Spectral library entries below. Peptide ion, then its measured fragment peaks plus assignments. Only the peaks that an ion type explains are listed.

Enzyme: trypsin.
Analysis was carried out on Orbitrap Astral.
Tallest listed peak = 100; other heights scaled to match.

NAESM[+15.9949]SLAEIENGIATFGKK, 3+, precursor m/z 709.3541
147.113 : 13.4 [y1];
158.092 : 100.0 [a2];
186.087 : 56.4 [b2];
315.130 : 29.4 [b3];
332.229 : 18.4 [y3];
348.158 : 13.5 [int(M[+15.9949]SL)];
479.298 : 16.2 [y4];
580.345 : 24.2 [y5];
651.382 : 44.4 [y6];
689.371 : 23.0 [y13²⁺];
789.428 : 13.5 [y15²⁺];
821.487 : 20.9 [y8];
935.532 : 40.3 [y9];
962.480 : 20.7 [y18-NH3²⁺];
1064.573 : 43.4 [y10];
1177.660 : 24.6 [y11];
1306.700 : 13.4 [y12];
1307.701 : 13.9 [y12 13C]
Confidence: 99%

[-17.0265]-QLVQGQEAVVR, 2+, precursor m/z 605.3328
175.119 : 22.9 [y1];
228.134 : 32.3 [int(VQ)];
274.187 : 23.7 [y2];
373.255 : 22.5 [y3];
434.734 : 35.4 [y8-H2O²⁺];
444.292 : 28.1 [y4];
573.332 : 20.7 [y5];
758.413 : 100.0 [y7];
886.473 : 24.1 [y8]
Confidence: 99%

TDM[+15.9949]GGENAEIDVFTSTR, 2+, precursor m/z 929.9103
363.199 : 40.1 [y3];
414.161 : 36.7 [b5-CH4SO];
464.245 : 74.1 [y4];
611.313 : 90.8 [y5];
710.382 : 42.2 [y6];
721.245 : 41.6 [b7];
792.282 : 38.8 [b8];
825.409 : 60.4 [y7];
938.493 : 100.0 [y8];
1067.535 : 80.3 [y9];
1138.570 : 87.3 [y10];
1252.612 : 43.4 [y11];
1495.703 : 43.5 [y14]
Confidence: 99%

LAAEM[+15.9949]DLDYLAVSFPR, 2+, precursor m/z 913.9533
120.080 : 27.4 [Imm-F];
136.075 : 43.2 [Imm-Y];
157.133 : 30.0 [a2];
171.113 : 21.5 [int(AV)];
175.119 : 22.7 [y1];
185.128 : 43.0 [b2];
201.086 : 19.7 [int(AE)];
256.165 : 31.4 [b3];
272.171 : 41.1 [y2];
279.097 : 33.0 [int(DY)];
332.160 : 24.8 [int(SFP)];
348.122 : 24.0 [int(AEM[+15.9949])];
376.153 : 21.0 [int(M[+15.9949]DL)];
419.240 : 38.7 [y3];
506.271 : 84.1 [y4];
605.340 : 48.7 [y5];
647.268 : 21.6 [b6];
676.377 : 82.0 [y6];
789.459 : 82.6 [y7];
952.525 : 69.7 [y8];
1067.550 : 100.0 [y9];
1180.635 : 33.0 [y10];
1295.661 : 73.4 [y11];
1378.706 : 33.3 [y12-CH4SO]
Confidence: 99%

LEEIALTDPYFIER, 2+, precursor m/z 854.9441
175.119 : 12.5 [y1];
185.128 : 9.0 [int(IA)];
215.138 : 34.4 [a2];
243.133 : 69.1 [b2];
259.092 : 7.9 [int(EE)];
298.212 : 6.0 [int(IAL)];
304.162 : 5.4 [y2];
314.170 : 11.1 [int(EIA)];
354.166 : 6.1 [b3-H2O];
372.176 : 55.3 [b3];
427.255 : 5.7 [int(EIAL)];
443.212 : 24.0 [int(EEIA)];
457.265 : 8.7 [a4];
485.260 : 9.2 [b4];
556.296 : 14.2 [b5];
824.428 : 100.0 [y6];
939.454 : 16.6 [y7];
1040.503 : 38.0 [y8];
1153.586 : 34.3 [y9];
1224.625 : 33.6 [y10];
1337.711 : 8.6 [y11];
1338.711 : 9.1 [y11 13C]
Confidence: 99%